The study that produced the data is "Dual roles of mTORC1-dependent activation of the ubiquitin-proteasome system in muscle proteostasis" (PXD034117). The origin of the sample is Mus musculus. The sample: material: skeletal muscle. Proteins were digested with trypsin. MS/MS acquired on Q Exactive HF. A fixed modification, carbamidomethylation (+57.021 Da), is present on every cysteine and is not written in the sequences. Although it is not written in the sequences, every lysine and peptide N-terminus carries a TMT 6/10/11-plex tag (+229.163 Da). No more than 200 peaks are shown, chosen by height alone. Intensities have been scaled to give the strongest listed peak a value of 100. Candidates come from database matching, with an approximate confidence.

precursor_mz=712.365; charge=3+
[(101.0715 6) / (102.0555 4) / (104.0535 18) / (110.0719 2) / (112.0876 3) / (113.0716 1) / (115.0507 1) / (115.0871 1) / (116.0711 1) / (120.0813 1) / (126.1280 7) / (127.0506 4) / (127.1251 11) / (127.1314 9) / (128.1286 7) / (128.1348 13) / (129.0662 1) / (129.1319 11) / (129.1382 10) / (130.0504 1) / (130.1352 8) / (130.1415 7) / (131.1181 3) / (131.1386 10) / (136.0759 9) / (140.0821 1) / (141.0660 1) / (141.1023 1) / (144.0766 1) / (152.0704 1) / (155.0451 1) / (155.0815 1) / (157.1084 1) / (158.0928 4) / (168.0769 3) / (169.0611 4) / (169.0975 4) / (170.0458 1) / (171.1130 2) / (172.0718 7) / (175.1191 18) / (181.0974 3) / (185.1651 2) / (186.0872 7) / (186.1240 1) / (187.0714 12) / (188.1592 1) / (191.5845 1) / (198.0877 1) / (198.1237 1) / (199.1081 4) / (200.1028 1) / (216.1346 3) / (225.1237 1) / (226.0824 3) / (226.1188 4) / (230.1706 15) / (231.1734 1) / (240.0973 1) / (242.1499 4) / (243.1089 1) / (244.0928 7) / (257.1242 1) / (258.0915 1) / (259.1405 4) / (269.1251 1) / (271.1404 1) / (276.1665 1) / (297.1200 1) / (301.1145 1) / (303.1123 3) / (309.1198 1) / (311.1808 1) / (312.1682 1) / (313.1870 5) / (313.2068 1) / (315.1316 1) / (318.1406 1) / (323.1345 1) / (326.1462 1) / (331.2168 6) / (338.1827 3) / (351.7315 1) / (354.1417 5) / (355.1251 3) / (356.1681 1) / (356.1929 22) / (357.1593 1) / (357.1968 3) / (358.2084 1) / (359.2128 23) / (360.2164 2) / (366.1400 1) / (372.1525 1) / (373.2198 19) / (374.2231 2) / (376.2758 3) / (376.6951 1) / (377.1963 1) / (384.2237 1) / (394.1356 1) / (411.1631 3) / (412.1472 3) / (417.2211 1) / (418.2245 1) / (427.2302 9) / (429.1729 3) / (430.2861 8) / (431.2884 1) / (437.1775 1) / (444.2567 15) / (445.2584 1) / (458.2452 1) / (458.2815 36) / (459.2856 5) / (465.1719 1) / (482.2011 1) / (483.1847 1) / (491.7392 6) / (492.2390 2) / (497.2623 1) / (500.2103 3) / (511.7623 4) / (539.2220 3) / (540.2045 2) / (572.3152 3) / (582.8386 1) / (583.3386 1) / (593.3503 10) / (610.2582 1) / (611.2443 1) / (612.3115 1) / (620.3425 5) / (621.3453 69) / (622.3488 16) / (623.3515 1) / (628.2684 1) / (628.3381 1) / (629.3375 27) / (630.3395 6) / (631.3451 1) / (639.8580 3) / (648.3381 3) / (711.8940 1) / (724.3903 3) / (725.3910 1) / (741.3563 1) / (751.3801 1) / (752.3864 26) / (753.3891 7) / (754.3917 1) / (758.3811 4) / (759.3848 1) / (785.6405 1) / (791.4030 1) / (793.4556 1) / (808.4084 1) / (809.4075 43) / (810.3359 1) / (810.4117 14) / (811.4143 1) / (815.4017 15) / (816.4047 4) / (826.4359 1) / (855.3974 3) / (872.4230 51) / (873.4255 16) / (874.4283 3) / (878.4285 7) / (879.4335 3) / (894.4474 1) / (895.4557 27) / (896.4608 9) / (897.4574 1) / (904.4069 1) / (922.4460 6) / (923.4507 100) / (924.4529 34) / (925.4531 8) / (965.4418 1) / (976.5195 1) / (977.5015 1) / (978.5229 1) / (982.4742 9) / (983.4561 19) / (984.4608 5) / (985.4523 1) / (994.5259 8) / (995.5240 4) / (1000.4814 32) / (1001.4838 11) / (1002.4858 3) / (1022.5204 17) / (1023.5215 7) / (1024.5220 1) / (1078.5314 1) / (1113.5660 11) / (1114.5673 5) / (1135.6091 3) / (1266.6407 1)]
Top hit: EVYMGNVIQGGEGQAPTR (prob. 99%)
Modified residues: only the fixed ones | Share of listed intensity explained: 88% | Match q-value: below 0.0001 | Taxon: Mus musculus | Measured neutral mass: 2134.073 Da | Stretches of unproven order: none
Assignments: 175.1191 -> y1, 276.1665 -> y2, 373.2198 -> y3, 444.2567 -> y4, 572.3152 -> y5, 629.3375 -> y6, 758.3811 -> y7, 815.4017 -> y8, 872.4230 -> y9, 1000.4814 -> y10, 1113.5660 -> y11, 359.2128 -> b1, 458.2815 -> b2, 621.3453 -> b3, 752.3864 -> b4, 809.4075 -> b5, 923.4507 -> b6, 1022.5204 -> b7, 1135.6091 -> b8, 157.1084 -> y1-H2O, 158.0928 -> y1-NH3, 259.1405 -> y2-NH3, 356.1929 -> y3-NH3, 427.2302 -> y4-NH3, 612.3115 -> y6-NH3, 741.3563 -> y7-NH3, 855.3974 -> y9-NH3, 982.4742 -> y10-H2O, 983.4561 -> y10-NH3, 491.7392 -> y10-H2O(2+), 791.4030 -> b5-H2O, 331.2168 -> a1, 430.2861 -> a2, 593.3503 -> a3, 724.3903 -> a4, 895.4557 -> a6, 994.5259 -> a7, 115.0507 -> internal-GG, 141.1023 -> internal-AP-CO, 144.0766 -> internal-GN-CO, 169.0611 -> internal-GE-H2O, 169.0975 -> internal-AP, 171.1130 -> internal-PT-CO, 172.0718 -> internal-GN, 181.0974 -> internal-PT-H2O, 186.0872 -> internal-QG, 187.0714 -> internal-GE, 199.1081 -> internal-PT, 200.1028 -> internal-QA, 226.0824 -> internal-GGE-H2O, 242.1499 -> internal-IQ, 243.1089 -> internal-QGG, 244.0928 -> internal-GGE, 257.1242 -> internal-GQA, 271.1404 -> internal-GNV, 297.1200 -> internal-EGQ-H2O, 301.1145 -> internal-GGEG, 303.1123 -> internal-MGN, 315.1316 -> internal-EGQ, 372.1525 -> internal-QGGE, 384.2237 -> internal-GNVI, 101.0715 -> Imm-Q, 102.0555 -> Imm-E, 104.0535 -> Imm-M, 112.0876 -> Imm-R-NH3, 136.0759 -> Imm-Y, 230.1706 -> tag ion, 126.1280 -> reporter ion, 127.1251 -> reporter ion, 127.1314 -> reporter ion, 128.1286 -> reporter ion, 128.1348 -> reporter ion, 129.1319 -> reporter ion, 129.1382 -> reporter ion, 130.1352 -> reporter ion, 130.1415 -> reporter ion, 131.1386 -> reporter ion, 231.1734 -> tag ion isotope, 357.1968 -> y3-NH3 isotope, 360.2164 -> b1 isotope, 374.2231 -> y3 isotope, 431.2884 -> a2 isotope, 445.2584 -> y4 isotope, 459.2856 -> b2 isotope, 492.2390 -> y10-H2O(2+) isotope, 622.3488 -> b3 isotope, 623.3515 -> b3 2nd isotope, 630.3395 -> y6 isotope, 631.3451 -> y6 2nd isotope, 725.3910 -> a4 isotope, 753.3891 -> b4 isotope, 754.3917 -> b4 2nd isotope, 759.3848 -> y7 isotope, 810.4117 -> b5 isotope, 811.4143 -> b5 2nd isotope, 816.4047 -> y8 isotope, 873.4255 -> y9 isotope, 874.4283 -> y9 2nd isotope, 896.4608 -> a6 isotope, 897.4574 -> a6 2nd isotope, 924.4529 -> b6 isotope, 925.4531 -> b6 2nd isotope, 984.4608 -> y10-NH3 isotope, 995.5240 -> a7 isotope, 1001.4838 -> y10 isotope, 1002.4858 -> y10 2nd isotope, 1023.5215 -> b7 isotope, 1024.5220 -> b7 2nd isotope, 1114.5673 -> y11 isotope